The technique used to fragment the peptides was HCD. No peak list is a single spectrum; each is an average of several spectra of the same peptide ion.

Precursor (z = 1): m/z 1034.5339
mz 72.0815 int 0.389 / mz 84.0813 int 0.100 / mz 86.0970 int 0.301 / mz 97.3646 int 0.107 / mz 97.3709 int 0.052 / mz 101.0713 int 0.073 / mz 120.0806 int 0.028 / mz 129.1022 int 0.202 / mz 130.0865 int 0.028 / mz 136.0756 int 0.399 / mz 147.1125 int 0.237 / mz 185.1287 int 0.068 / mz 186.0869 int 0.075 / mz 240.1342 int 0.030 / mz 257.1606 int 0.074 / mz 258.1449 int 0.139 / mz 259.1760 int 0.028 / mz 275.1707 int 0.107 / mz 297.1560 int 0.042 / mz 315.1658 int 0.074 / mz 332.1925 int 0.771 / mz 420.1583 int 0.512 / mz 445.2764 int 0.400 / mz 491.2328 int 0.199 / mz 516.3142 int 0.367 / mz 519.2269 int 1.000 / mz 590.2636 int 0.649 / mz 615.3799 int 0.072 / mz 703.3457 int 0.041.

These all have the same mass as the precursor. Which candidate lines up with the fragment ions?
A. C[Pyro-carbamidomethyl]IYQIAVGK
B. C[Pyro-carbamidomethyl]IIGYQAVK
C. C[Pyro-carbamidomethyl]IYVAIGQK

(C)
The b and y ion matches total 3 for A, 3 for B and 10 for C.

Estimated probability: 99%
Peak identities: {"72.0815": "imm V", "84.0813": "imm K-17", "86.0970": "imm L/I", "101.0713": "imm Q", "129.1022": "y1-18", "136.0756": "imm Y", "147.1125": "y1", "185.1287": "int AI", "186.0869": "int GQ", "257.1606": "y2-18", "275.1707": "y2", "332.1925": "y3", "420.1583": "b3", "445.2764": "y4", "491.2328": "a4", "516.3142": "y5", "519.2269": "b4", "590.2636": "b5", "615.3799": "y6", "703.3457": "b6"}